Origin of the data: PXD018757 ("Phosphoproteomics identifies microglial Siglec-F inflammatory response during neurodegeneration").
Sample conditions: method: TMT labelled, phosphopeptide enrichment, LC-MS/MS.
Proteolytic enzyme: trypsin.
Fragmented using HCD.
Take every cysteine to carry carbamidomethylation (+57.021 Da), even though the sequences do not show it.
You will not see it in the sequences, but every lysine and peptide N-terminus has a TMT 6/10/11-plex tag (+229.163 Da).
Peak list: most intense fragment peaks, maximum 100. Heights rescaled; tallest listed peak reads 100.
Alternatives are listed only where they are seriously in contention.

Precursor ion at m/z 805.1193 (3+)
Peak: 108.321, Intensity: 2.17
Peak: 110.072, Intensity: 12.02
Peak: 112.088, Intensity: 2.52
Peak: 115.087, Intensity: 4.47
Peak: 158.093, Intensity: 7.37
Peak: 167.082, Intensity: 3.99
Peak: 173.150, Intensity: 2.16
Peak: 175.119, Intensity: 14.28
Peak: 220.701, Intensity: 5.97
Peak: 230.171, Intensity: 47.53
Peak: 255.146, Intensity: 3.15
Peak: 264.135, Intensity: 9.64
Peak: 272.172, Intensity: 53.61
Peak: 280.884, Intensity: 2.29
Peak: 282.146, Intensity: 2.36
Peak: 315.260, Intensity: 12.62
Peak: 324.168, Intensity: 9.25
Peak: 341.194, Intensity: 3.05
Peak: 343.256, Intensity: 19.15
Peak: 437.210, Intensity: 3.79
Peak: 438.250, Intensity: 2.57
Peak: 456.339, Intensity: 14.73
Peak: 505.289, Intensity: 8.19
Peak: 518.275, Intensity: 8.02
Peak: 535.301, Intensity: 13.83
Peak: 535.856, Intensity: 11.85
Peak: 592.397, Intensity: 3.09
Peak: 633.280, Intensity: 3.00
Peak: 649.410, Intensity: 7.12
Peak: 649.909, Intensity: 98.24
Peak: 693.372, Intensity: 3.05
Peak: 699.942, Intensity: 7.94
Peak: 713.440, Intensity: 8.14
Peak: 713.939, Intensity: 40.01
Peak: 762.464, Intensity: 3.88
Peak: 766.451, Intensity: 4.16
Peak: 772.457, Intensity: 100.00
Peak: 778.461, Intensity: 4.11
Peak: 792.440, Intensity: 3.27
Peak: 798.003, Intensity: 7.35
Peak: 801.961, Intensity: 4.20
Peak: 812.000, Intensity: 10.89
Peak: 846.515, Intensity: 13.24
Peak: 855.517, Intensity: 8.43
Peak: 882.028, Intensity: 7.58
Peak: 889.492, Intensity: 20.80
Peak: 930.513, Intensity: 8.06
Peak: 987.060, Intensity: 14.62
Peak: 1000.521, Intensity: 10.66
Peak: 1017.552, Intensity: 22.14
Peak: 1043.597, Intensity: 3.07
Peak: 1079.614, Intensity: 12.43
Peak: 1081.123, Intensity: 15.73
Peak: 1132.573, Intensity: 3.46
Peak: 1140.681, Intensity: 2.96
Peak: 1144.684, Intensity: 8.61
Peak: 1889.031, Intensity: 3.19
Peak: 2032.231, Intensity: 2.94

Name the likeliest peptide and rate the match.
ILQEKLDQPVSAPPS[Phospho]PR, probability 0.99

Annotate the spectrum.
112.088: immonium R-NH3
158.093: y1-NH3
175.119: y1
230.171: intact tag
255.146: y2-NH3
272.172: y2
315.260: a1
341.194: y3-H3PO4
343.256: b1
438.250: y4-H3PO4
456.339: b2
535.301: y5-H3PO4
535.856: b5++
592.397: b6++
633.280: y5
649.909: b7++
693.372: y7-H3PO4
713.440: b4
713.939: b8++
762.464: b9++
772.457: parent-H3PO4+++
792.440: y8-H3PO4
801.961: y13-H3PO4++
812.000: b10++
846.515: b11-H2O++
855.517: b11++
882.028: b12-H2O++
889.492: y9-H3PO4
930.513: y15-H3PO4++
987.060: y16-H3PO4++
1017.552: y10-H3PO4
1132.573: y11-H3PO4